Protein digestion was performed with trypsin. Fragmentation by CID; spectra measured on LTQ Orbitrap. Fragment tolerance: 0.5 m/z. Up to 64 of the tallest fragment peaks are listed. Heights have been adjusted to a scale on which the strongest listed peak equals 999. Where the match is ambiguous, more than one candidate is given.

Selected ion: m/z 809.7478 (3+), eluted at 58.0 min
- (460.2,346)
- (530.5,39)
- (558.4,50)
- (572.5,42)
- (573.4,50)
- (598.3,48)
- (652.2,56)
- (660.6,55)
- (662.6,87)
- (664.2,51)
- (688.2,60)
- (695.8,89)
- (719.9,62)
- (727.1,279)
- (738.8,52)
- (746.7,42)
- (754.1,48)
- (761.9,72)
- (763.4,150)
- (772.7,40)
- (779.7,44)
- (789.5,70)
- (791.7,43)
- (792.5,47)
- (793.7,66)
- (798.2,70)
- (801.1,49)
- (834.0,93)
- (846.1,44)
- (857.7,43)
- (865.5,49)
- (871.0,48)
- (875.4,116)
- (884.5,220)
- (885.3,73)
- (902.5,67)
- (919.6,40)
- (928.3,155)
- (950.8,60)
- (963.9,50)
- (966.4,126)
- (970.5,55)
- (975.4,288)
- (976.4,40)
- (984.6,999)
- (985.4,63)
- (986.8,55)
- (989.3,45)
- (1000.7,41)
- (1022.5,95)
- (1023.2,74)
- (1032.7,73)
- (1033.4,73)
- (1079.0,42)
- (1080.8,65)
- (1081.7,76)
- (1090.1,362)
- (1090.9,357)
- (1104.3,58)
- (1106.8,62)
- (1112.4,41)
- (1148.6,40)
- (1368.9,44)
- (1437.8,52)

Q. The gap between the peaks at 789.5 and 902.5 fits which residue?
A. The match is leucine or isoleucine (L/I): gap 113.0, residue mass 113.1.

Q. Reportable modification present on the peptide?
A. Yes. To report: a SILAC label on K5, oxidation on M8 and a SILAC label on K20.

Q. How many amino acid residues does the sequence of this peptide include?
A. It has 20 residues.

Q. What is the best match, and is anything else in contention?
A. FTPLK[+4.0251]QFM[+15.9949]YFDSLESLPDPK[+4.0251] (prob. 95%)

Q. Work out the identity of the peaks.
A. 460.2 -> y4 | 660.6 -> y6 | 662.6 -> b10^2+ | 719.9 -> b11^2+ | 727.1 -> y18^3+ | 763.4 -> b12^2+ | 789.5 -> y7 | 875.4 -> b14-H2O^2+ | 884.5 -> b14^2+ or y8-H2O | 902.5 -> y8 | 928.3 -> b15^2+ | 975.4 -> b16-H2O^2+ | 984.6 -> b16^2+ | 1090.1 -> y18^2+

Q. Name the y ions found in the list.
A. y4, y6, y7, y8 and y18.

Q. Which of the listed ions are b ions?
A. b10, b11, b12, b15 and b16.